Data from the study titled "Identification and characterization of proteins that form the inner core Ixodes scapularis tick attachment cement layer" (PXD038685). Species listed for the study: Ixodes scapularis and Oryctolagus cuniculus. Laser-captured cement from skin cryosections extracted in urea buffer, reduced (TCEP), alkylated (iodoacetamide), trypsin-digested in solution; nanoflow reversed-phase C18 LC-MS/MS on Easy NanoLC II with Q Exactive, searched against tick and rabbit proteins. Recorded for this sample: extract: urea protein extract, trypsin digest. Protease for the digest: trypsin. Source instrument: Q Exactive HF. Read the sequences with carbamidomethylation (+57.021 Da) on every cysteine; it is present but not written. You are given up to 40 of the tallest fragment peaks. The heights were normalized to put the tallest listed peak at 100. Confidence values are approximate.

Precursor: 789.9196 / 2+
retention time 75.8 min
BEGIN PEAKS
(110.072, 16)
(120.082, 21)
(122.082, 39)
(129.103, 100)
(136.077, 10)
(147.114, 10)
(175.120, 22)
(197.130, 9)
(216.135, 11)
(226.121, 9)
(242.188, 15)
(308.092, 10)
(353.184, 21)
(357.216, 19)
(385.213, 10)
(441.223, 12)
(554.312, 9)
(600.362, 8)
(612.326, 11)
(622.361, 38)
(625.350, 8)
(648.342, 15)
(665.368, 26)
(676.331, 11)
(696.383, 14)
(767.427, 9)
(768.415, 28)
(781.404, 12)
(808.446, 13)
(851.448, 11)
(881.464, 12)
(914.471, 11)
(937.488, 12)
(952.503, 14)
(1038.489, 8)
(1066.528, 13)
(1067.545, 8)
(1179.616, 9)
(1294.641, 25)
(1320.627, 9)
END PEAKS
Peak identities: y1 +K = 147.114, y5 = 622.361, y6 +W = 808.446, y7 +E = 937.488, y8 +E = 1066.528, y9 +L = 1179.616, y10 +D = 1294.641, a1 = 129.103, prec-17^2+ = 781.404, int(KDL) = 357.216, Y immonium = 136.077
Possible sequences:
1) (carb)-LKDLEEWPYSKK 0.35
2) LK(carb)DLEEWPYSKK 0.05